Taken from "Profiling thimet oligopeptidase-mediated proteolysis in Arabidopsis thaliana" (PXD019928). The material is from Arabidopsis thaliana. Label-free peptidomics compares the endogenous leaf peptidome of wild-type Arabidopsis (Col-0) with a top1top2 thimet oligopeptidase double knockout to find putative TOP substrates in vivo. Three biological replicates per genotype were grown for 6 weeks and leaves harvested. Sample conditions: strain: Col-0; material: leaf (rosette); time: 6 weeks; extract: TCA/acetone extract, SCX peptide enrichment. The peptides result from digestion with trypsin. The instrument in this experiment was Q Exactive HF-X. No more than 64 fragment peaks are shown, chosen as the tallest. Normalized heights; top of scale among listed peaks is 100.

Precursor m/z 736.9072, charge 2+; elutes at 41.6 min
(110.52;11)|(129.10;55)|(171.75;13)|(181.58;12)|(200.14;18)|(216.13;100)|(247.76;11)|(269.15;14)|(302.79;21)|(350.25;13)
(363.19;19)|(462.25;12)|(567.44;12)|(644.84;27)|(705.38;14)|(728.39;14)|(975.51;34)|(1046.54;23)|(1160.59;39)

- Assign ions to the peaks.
  129.10 (y(1)-H2O); 363.19 (y(3)); 462.25 (y(4)); 644.84 (y(13)(2+)); 705.38 (y(7)); 728.39 (parent-NH3(2+)); 975.51 (y(10)); 1046.54 (y(11)); 1160.59 (y(12))

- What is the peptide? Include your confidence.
  IAKNAGVNGSVVSEK
Reliability: secure, 99%
Close rivals: nothing close

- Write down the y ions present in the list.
  y3, y4, y7, y10, y11, y12 and y13.